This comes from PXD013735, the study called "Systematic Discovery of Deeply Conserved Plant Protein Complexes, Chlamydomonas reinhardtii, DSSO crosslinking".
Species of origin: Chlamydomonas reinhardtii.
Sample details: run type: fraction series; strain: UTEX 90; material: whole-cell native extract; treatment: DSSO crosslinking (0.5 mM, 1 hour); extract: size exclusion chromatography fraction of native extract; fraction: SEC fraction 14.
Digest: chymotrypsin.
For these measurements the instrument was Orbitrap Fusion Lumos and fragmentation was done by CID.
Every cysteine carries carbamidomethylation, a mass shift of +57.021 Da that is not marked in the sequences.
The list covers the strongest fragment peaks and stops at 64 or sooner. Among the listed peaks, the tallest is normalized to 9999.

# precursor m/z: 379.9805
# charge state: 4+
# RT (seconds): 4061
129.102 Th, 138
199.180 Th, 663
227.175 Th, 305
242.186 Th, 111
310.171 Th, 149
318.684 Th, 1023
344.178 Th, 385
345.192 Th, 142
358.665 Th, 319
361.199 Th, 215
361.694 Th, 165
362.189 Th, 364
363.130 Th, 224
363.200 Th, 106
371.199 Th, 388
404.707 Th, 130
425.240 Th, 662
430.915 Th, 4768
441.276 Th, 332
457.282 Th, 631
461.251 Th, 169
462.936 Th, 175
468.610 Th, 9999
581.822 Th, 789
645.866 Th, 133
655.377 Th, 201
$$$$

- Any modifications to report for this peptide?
  None to report.

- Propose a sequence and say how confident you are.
  IIKIQIGDKRWF (confident)

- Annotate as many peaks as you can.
  318.684 -> y_4 2+, 404.707 -> y_6 2+, 461.251 -> y_7 2+, 581.822 -> y_9 2+, 645.866 -> y_10 2+, 430.915 -> y_10 3+, 468.610 -> y_11 3+, 227.175 -> b_2, 441.276 -> b_8 2+, 310.171 -> y_4-NH3 2+, 199.180 -> a_2, 242.186 -> int(IK)